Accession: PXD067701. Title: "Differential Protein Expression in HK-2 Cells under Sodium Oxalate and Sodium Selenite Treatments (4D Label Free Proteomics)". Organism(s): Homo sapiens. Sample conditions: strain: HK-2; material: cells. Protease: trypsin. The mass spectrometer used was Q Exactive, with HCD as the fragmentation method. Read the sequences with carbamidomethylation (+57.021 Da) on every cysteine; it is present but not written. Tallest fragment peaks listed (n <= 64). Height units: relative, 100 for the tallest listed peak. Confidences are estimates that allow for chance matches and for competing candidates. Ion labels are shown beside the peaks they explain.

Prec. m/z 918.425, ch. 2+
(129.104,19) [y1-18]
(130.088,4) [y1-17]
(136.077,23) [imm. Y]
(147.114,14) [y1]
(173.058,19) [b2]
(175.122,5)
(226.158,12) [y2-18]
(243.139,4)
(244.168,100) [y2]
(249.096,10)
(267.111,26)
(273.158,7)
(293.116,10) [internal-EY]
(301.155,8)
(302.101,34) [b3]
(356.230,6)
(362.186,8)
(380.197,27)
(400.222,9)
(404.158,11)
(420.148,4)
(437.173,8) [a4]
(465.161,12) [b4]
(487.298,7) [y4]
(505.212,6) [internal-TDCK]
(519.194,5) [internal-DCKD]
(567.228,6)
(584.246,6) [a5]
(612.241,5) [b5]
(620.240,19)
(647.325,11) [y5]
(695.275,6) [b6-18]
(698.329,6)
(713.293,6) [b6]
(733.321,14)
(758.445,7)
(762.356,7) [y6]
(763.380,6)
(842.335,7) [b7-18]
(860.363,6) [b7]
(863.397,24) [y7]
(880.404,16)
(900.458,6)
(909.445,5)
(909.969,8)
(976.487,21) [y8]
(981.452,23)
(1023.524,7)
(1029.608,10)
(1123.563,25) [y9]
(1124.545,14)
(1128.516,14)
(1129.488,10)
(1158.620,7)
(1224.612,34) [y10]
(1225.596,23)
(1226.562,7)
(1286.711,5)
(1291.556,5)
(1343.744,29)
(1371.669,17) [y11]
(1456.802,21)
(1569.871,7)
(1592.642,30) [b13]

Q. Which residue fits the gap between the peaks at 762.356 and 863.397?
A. The spacing of 101.041 matches threonine (T), whose residue mass is 101.048.

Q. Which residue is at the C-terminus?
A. Lysine [K].

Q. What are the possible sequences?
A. GDEYFTFITDCKDPK
Certainty: very strong

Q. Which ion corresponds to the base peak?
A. mz=244.168; ion=y2; description=the last 2 residues (PK), charge 1+

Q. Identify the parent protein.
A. T-complex protein 1 subunit gamma (CCT3, P49368), residues 356 to 370.

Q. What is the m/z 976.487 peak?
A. m/z 976.487, ion y8, the last 8 residues (ITDCKDPK), charge 1+.